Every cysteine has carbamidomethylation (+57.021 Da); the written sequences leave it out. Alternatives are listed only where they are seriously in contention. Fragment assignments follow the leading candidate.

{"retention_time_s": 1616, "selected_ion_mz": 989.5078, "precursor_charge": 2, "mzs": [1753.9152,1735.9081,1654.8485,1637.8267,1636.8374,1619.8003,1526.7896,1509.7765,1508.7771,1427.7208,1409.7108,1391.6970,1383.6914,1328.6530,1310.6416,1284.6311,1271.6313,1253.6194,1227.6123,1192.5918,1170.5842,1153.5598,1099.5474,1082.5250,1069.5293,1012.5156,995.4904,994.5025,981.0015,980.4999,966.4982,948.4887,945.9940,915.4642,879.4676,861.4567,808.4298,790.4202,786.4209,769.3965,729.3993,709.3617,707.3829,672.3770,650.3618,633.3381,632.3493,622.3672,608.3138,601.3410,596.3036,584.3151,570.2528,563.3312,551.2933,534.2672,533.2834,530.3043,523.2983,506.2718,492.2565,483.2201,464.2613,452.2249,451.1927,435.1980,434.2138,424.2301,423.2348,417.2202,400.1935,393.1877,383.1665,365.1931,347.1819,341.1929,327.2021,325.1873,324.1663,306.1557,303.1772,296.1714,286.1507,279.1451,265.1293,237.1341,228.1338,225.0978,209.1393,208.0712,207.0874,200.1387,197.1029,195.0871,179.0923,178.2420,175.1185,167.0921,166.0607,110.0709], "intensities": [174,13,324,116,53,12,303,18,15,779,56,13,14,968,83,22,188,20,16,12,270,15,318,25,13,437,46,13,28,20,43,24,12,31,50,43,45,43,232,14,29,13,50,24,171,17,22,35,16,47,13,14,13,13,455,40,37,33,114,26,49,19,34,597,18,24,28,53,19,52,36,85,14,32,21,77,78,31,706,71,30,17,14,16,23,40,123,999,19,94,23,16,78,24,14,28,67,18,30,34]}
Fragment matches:
m/z 225.10: b2
m/z 1328.65: y14
m/z 1427.72: y15
m/z 324.17: b3
m/z 452.22: b4
m/z 551.29: b5
m/z 1012.52: y10
m/z 1654.85: y17
m/z 1099.55: y11
m/z 1526.79: y16
m/z 1170.58: y12
m/z 786.42: y8
m/z 1271.63: y13
m/z 1753.92: y18
m/z 650.36: b6
m/z 228.13: internal-VQ
m/z 1637.83: y17-NH3
m/z 523.30: a5
m/z 1310.64: y14-H2O
m/z 327.20: internal-VQV
m/z 197.10: a2
m/z 306.16: b3-H2O
m/z 175.12: y1
m/z 1409.71: y15-H2O
m/z 424.23: a4
m/z 1636.84: y17-H2O
m/z 417.22: y3
m/z 879.47: b9
m/z 707.38: b7
m/z 601.34: y5
m/z 995.49: y10-NH3
m/z 808.43: b8
m/z 966.50: b10
m/z 861.46: b9-H2O
m/z 790.42: b8-H2O
m/z 534.27: b5-NH3
m/z 237.13: internal-HV
m/z 533.28: b5-H2O
m/z 400.19: y3-NH3
m/z 622.37: a6
m/z 110.07: immonium H
m/z 464.26: internal-HVQV
m/z 530.30: y4
m/z 365.19: internal-HVQ
m/z 915.46: y9
m/z 303.18: y2
m/z 729.40: y7
m/z 981.00: prec-NH3(2+)
m/z 434.21: b4-H2O
m/z 1082.53: y11-NH3
m/z 948.49: b10-H2O
m/z 672.38: y6
m/z 435.20: b4-NH3
m/z 207.09: b2-H2O
m/z 632.35: b6-H2O
m/z 980.50: prec-H2O(2+)
m/z 1253.62: y13-H2O
m/z 483.22: internal-PEGGAA
m/z 209.14: internal-HV-CO
m/z 1509.78: y16-NH3
m/z 633.34: b6-NH3
m/z 296.17: a3
m/z 200.14: internal-VQ-CO
m/z 1153.56: y12-NH3
m/z 1508.78: y16-H2O
m/z 769.40: y8-NH3
m/z 584.32: y5-NH3
m/z 286.15: y2-NH3
m/z 994.50: y10-H2O
m/z 1735.91: y18-H2O
m/z 945.99: y19(2+)
m/z 1192.59: b12
Proposed sequence: SHVQVVGTASPEGGAALNQR
Conf.: secure
Modified residues: none
Chemical formula: C82H136N28O29
Calculated mass: 1977.0028 Da
Precursor error: -0.9 ppm
Intensity explained: 92%
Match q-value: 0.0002
Residues whose order the peaks leave open: none

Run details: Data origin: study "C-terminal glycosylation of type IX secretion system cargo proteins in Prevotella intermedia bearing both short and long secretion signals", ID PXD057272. Material from Prevotella intermedia ATCC 25611 = DSM 20706 was analysed. Experimental condition: strain: ATCC 25611; medium: brain-heart infusion and tryptic soy broth with hemin, vitamin K and cysteine; time: 24 h growth. Digestion of the proteins employed trypsin. Analysis was carried out on Orbitrap Fusion Lumos.